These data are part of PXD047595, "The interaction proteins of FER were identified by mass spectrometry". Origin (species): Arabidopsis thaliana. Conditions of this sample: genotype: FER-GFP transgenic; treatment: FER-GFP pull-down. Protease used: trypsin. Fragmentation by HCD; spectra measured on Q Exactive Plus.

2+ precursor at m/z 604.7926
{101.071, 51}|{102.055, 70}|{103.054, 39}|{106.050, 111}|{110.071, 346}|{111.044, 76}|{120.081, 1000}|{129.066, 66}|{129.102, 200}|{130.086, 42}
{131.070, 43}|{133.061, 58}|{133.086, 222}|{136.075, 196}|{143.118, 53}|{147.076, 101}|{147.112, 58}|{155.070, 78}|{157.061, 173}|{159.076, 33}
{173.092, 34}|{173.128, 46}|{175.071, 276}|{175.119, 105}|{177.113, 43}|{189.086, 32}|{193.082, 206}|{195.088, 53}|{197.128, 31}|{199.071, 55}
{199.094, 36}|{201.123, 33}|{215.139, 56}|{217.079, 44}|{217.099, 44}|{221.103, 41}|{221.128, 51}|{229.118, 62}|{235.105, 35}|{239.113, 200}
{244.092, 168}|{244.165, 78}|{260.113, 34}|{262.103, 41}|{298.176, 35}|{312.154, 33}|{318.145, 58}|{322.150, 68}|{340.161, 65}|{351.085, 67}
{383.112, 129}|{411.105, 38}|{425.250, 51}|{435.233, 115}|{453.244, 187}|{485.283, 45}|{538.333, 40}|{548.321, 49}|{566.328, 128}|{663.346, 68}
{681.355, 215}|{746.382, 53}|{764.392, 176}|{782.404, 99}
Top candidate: HTTIIDTFSSS, probability 99%
PTMs: none; Formula: C52H81N13O20; Theoretical neutral mass: 1207.5721 Da; Mass error: -1.2 ppm; Matched intensity: 57%; Bonds covered: 8 of 10; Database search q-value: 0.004; Cleavage: one end was not made by the enzyme
What each peak is:
{101.071, 51} [?]|{102.055, 70} [?]|{103.054, 39} [?]|{106.050, 111} [y1]|{110.071, 346} [H immonium]|{111.044, 76} [?]|{120.081, 1000} [F immonium]|{129.066, 66} [?]|{129.102, 200} [?]|{130.086, 42} [?]
{131.070, 43} [?]|{133.061, 58} [?]|{133.086, 222} [?]|{136.075, 196} [?]|{143.118, 53} [?]|{147.076, 101} [?]|{147.112, 58} [?]|{155.070, 78} [?]|{157.061, 173} [?]|{159.076, 33} [?]
{173.092, 34} [?]|{173.128, 46} [?]|{175.071, 276} [y2-H2O]|{175.119, 105} [?]|{177.113, 43} [?]|{189.086, 32} [?]|{193.082, 206} [y2]|{195.088, 53} [?]|{197.128, 31} [internal TI-H2O]|{199.071, 55} [?]
{199.094, 36} [?]|{201.123, 33} [internal ID-CO]|{215.139, 56} [internal TI]|{217.079, 44} [?]|{217.099, 44} [internal FS-H2O]|{221.103, 41} [b2-H2O]|{221.128, 51} [?]|{229.118, 62} [internal ID]|{235.105, 35} [internal FS]|{239.113, 200} [b2]
{244.092, 168} [?]|{244.165, 78} [?]|{260.113, 34} [?]|{262.103, 41} [y3-H2O]|{298.176, 35} [?]|{312.154, 33} [?]|{318.145, 58} [?]|{322.150, 68} [b3-H2O]|{340.161, 65} [b3]|{351.085, 67} [?]
{383.112, 129} [?]|{411.105, 38} [?]|{425.250, 51} [a4]|{435.233, 115} [b4-H2O]|{453.244, 187} [b4]|{485.283, 45} [?]|{538.333, 40} [a5]|{548.321, 49} [b5-H2O]|{566.328, 128} [b5]|{663.346, 68} [b6-H2O]
{681.355, 215} [b6]|{746.382, 53} [?]|{764.392, 176} [b7-H2O]|{782.404, 99} [b7]